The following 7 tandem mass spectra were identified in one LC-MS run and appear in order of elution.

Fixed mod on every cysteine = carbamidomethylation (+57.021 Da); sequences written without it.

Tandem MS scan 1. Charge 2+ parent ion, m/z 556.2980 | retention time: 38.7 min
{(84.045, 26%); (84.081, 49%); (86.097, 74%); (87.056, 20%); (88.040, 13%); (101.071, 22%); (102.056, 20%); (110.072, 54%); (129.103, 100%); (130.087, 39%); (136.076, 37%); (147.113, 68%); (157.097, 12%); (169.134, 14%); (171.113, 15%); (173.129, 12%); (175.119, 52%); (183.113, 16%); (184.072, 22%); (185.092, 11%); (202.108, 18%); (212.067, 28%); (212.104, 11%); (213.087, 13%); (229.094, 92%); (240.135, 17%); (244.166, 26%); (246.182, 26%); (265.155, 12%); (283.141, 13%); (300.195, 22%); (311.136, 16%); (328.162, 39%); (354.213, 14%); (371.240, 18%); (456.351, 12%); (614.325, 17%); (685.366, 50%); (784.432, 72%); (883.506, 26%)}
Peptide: NNVVANEPVR (prob. 99%)
Mods: none | Molecular formula: C46H78N16O16 | Error: +2.9 ppm | Backbone bonds with an ion: 6 of 9 | Precursor neutral mass: 1110.581 Da | Residues the ladder does not order: N6-E7, P8-V9
Assignments:
- 84.045: immonium E-H2O
- 87.056: a1
- 102.056: immonium E
- 175.119: y1
- 212.067: b2-NH3
- 229.094: b2
- 311.136: b3-NH3
- 328.162: b3
- 354.213: y3-NH3
- 371.240: y3
- 614.325: y5
- 685.366: y6
- 784.432: y7
- 883.506: y8

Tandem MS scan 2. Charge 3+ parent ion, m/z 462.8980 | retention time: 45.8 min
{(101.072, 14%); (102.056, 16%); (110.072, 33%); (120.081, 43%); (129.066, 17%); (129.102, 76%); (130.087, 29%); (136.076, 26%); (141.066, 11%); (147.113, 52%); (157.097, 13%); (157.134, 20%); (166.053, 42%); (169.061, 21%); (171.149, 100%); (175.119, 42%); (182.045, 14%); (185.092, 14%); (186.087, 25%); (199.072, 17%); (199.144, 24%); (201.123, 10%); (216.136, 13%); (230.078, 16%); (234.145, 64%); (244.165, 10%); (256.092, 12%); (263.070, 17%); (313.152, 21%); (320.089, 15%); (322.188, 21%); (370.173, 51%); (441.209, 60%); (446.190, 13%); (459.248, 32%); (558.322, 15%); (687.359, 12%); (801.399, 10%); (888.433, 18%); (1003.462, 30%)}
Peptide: VVGQDSNEVHFR (prob. 99%)
Mods: none | Molecular formula: C59H91N19O20 | Error: +2.4 ppm | Backbone bonds with an ion: 8 of 11 | Precursor neutral mass: 1385.672 Da | Residues the ladder does not order: G3-Q4, E8-V9
Assignments:
- 101.072: immonium Q
- 102.056: immonium E
- 110.072: immonium H
- 120.081: immonium F
- 171.149: a2
- 175.119: y1
- 199.144: b2
- 322.188: y2
- 459.248: y3
- 687.359: y5
- 801.399: y6
- 888.433: y7
- 1003.462: y8

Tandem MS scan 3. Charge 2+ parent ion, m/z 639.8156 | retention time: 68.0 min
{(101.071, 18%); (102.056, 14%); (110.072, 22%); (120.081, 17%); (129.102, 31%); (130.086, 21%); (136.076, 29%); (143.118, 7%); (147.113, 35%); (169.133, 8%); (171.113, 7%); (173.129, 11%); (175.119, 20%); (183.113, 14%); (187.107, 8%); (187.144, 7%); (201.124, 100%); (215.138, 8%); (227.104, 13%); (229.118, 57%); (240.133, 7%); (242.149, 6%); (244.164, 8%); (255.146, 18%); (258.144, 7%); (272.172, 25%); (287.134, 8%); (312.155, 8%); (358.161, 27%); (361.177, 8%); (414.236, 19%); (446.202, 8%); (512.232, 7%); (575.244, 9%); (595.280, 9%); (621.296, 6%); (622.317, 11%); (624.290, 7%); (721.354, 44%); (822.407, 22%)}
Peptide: DLEVTPGYQEK (prob. 99%)
Mods: none | Molecular formula: C56H87N13O21 | Error: +2.1 ppm | Backbone bonds with an ion: 6 of 10 | Precursor neutral mass: 1277.617 Da | Residues the ladder does not order: D1-L2, G7-E10
Assignments:
- 101.071: immonium Q
- 102.056: immonium E
- 129.102: y1-H2O
- 130.086: y1-NH3
- 136.076: immonium Y
- 147.113: y1
- 201.124: a2
- 229.118: b2
- 258.144: y2-H2O
- 358.161: b3
- 361.177: y6^2
- 446.202: internal-PGYQ
- 575.244: internal-PGYQE
- 624.290: y5
- 721.354: y6
- 822.407: y7

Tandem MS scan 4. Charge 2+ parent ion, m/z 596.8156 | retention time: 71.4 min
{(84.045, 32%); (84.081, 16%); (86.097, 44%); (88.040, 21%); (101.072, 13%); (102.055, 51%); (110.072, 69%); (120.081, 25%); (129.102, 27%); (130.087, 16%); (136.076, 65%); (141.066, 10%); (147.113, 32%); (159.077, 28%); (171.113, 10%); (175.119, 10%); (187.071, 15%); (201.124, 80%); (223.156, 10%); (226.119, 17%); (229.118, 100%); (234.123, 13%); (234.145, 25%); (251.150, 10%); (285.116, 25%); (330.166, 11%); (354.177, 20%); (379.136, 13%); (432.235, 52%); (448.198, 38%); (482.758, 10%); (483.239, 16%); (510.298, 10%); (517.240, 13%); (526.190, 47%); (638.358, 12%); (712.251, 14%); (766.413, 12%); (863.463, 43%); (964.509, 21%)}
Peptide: VETPQQYLSK (prob. 99%)
Mods: none | Molecular formula: C53H85N13O18 | Error: +2.6 ppm | Backbone bonds with an ion: 6 of 9 | Precursor neutral mass: 1191.617 Da | Residues the ladder does not order: V1-E2, Y7-L8
Assignments:
- 84.045: immonium E-H2O
- 84.081: immonium K-NH3
- 86.097: immonium L/I
- 101.072: immonium Q
- 102.055: immonium E
- 129.102: y1-H2O
- 130.087: y1-NH3
- 136.076: immonium Y
- 147.113: y1
- 201.124: a2
- 226.119: internal-PQ
- 229.118: b2
- 234.145: y2
- 330.166: b3
- 354.177: internal-PQQ
- 432.235: y7^2
- 482.758: y8^2
- 510.298: y4
- 517.240: internal-PQQY
- 766.413: y6
- 863.463: y7
- 964.509: y8

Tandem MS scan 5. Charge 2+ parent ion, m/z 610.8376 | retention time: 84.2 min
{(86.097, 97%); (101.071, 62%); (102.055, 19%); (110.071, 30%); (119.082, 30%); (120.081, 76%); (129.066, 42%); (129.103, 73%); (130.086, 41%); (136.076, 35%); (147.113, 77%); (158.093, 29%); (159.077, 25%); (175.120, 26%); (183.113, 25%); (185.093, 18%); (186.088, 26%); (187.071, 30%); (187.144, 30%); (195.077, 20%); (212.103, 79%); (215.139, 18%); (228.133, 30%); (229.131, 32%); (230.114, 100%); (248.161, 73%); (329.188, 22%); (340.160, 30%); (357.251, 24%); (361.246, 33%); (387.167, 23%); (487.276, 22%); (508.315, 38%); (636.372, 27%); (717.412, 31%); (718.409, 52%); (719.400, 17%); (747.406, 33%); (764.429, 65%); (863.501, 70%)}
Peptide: GATQVQQFLTK (prob. 99%)
Mods: none | Molecular formula: C54H89N15O17 | Error: +3.7 ppm | Backbone bonds with an ion: 9 of 10 | Precursor neutral mass: 1219.661 Da | Residues the ladder does not order: G1-A2
Assignments:
- 86.097: immonium L/I
- 101.071: a2
- 120.081: immonium F
- 129.066: b2
- 129.103: y1-H2O
- 130.086: y1-NH3
- 147.113: y1
- 187.144: internal-LT-CO
- 212.103: b3-H2O
- 215.139: internal-LT
- 228.133: internal-QV
- 230.114: b3
- 248.161: y2
- 340.160: b4-H2O
- 361.246: y3
- 487.276: y8-H2O^2
- 508.315: y4
- 636.372: y5
- 747.406: y6-NH3
- 764.429: y6
- 863.501: y7

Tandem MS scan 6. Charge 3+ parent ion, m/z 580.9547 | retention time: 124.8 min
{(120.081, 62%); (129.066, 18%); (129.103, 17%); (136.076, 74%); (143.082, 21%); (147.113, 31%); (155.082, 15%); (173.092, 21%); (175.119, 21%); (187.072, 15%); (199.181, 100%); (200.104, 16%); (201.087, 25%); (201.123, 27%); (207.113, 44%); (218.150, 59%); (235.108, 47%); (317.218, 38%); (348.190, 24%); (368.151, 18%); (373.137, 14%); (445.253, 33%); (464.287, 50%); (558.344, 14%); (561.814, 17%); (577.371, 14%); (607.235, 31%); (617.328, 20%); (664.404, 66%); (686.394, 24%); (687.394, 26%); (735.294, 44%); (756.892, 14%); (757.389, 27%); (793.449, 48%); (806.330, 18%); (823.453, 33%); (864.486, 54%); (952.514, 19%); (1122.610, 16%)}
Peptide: YAGEDAAGAAAESLFVAK (prob. 99%)
Mods: none | Molecular formula: C77H117N19O27 | Error: +3.2 ppm | Backbone bonds with an ion: 12 of 17 | Precursor neutral mass: 1739.842 Da | Residues the ladder does not order: Y1-A2, G3-A6, A7-G8
Assignments:
- 120.081: immonium F
- 129.066: internal-AG
- 129.103: y1-H2O
- 136.076: immonium Y
- 143.082: internal-AA
- 147.113: y1
- 173.092: internal-AE-CO
- 187.072: internal-GE
- 200.104: internal-AAG
- 201.087: internal-AE
- 201.123: y2-NH3
- 207.113: a2
- 218.150: y2
- 235.108: b2
- 317.218: y3
- 348.190: internal-SLF
- 373.137: internal-AGED
- 464.287: y4
- 577.371: y5
- 607.235: b6
- 664.404: y6
- 735.294: b8
- 793.449: y7
- 806.330: b9
- 864.486: y8

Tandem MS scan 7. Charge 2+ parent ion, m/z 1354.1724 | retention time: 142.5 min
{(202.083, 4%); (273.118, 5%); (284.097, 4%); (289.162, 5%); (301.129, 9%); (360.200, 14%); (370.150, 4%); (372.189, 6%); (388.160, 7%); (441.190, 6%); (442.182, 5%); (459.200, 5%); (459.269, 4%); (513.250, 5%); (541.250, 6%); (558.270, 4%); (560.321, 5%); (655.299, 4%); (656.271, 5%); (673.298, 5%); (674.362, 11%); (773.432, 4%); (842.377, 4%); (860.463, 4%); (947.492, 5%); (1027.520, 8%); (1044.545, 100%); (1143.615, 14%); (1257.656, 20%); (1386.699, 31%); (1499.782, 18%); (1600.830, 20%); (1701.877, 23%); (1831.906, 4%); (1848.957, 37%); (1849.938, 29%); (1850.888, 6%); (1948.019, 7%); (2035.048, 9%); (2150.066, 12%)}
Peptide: WNSAVDSVFTTIENVPSSVNTVANR (prob. 99%)
Mods: none | Molecular formula: C117H183N33O41 | Error: +2.0 ppm | Backbone bonds with an ion: 22 of 24 | Precursor neutral mass: 2706.330 Da | Residues the ladder does not order: W1-N2, N24-R25
Assignments:
- 202.083: internal-NS
- 273.118: internal-NSA
- 289.162: y2
- 301.129: b2
- 360.200: y3
- 370.150: b3-H2O
- 372.189: internal-NSAV
- 388.160: b3
- 441.190: b4-H2O
- 459.200: b4
- 459.269: y4
- 558.270: b5
- 560.321: y5
- 656.271: b6-NH3
- 673.298: b6
- 674.362: y6
- 773.432: y7
- 842.377: b8-NH3
- 860.463: y8
- 947.492: y9
- 1027.520: y10-NH3
- 1044.545: y10
- 1143.615: y11
- 1257.656: y12
- 1386.699: y13
- 1499.782: y14
- 1600.830: y15
- 1701.877: y16
- 1831.906: y17-NH3
- 1848.957: y17
- 1948.019: y18
- 2035.048: y19
- 2150.066: y20

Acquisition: Species listed for the study: Caenorhabditis elegans and Homo sapiens. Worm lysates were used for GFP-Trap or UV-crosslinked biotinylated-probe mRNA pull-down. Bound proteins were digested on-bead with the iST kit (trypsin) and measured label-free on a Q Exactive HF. Enzyme: trypsin. Instrument used: Q Exactive HF. Fragmentation used: HCD.